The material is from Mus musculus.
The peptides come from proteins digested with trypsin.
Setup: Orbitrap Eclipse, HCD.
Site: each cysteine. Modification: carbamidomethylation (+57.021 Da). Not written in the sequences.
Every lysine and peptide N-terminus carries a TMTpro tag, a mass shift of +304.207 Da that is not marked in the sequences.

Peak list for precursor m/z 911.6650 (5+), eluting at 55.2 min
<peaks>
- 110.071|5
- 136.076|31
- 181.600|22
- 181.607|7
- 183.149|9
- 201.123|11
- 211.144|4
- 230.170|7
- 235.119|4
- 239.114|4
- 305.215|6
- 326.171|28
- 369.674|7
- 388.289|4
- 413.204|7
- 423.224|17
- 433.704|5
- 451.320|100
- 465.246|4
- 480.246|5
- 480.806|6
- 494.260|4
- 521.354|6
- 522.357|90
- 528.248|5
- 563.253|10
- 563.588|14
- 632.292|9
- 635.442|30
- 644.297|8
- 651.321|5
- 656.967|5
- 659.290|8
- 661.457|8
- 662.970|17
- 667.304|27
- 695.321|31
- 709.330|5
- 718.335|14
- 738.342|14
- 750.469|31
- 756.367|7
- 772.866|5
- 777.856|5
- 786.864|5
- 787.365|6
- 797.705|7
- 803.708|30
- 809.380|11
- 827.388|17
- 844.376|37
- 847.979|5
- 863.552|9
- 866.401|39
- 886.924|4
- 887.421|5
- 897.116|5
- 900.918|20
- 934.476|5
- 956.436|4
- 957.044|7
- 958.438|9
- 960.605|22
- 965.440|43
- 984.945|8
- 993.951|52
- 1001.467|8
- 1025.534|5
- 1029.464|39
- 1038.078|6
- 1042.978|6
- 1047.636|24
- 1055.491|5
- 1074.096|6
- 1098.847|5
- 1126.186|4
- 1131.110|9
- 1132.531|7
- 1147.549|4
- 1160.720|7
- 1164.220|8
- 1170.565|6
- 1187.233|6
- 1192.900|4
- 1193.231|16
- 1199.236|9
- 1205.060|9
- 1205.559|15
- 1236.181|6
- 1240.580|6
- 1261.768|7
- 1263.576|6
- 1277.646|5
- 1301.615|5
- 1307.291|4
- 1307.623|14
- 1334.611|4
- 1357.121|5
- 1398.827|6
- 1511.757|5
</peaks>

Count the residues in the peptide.
37 residues in total.

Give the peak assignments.
| m/z | ion |
|---|---|
| 451.320 | y1 |
| 522.357 | y2 |
| 635.442 | y3 |
| 750.469 | y4 |
| 863.552 | y5 |
| 960.605 | y6 |
| 480.806 | y6 2+ |
| 1047.636 | y7 |
| 1160.720 | y8 |
| 1261.768 | y9 |
| 1398.827 | y10 |
| 1038.078 | y16 2+ |
| 1131.110 | y18 2+ |
| 1236.181 | y20 2+ |
| 465.246 | b1 |
| 667.304 | b3 |
| 738.342 | b4 |
| 809.380 | b5 |
| 866.401 | b6 |
| 1029.464 | b7 |
| 1263.576 | b9 |
| 632.292 | b9 2+ |
| 1334.611 | b10 |
| 718.335 | b11 2+ |
| 786.864 | b12 2+ |
| 844.376 | b13 2+ |
| 563.253 | b13 3+ |
| 900.918 | b14 2+ |
| 965.440 | b15 2+ |
| 993.951 | b16 2+ |
| 662.970 | b16 3+ |
| 695.321 | b17 3+ |
| 1147.549 | b19 2+ |
| 1205.060 | b20 2+ |
| 803.708 | b20 3+ |
| 1240.580 | b21 2+ |
| 827.388 | b21 3+ |
| 1307.291 | b34 3+ |
| 847.979 | y13-NH3 2+ |
| 709.330 | b11-H2O 2+ |
| 777.856 | b12-H2O 2+ |
| 956.436 | b15-H2O 2+ |
| 984.945 | b16-H2O 2+ |
| 1001.467 | a7 |
| 183.149 | int. PL-CO |
| 201.123 | int. SI |
| 211.144 | int. PL |
| 235.119 | int. PH |
| 239.114 | int. TH |
| 326.171 | int. PLD |
| 413.204 | int. SPLD |
| 423.224 | int. PPLD |
| 494.260 | int. PPLDA |
| 659.290 | int. PHATHD |
| 110.071 | immonium H |
| 136.076 | immonium Y |
| 305.215 | intact tag |
| 563.588 | b13 3+ isotope |
| 787.365 | b12 2+ isotope |
| 1205.559 | b20 2+ isotope |
| 1307.623 | b34 3+ isotope |

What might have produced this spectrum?
CSDAAGYPHATHDLEGPPLDAYSIQGQHTISPLDLAK
Estimated confidence: 99%
Lower-ranked matches: none

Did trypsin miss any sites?
Count: 0.

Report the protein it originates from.
Poly(rC)-binding protein 1 (Pcbp1, P60335), residues 201 to 237.

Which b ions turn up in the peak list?
b1, b3, b4, b5, b6, b7, b9, b10, b11, b12, b13, b14, b15, b16, b17, b19, b20, b21 and b34.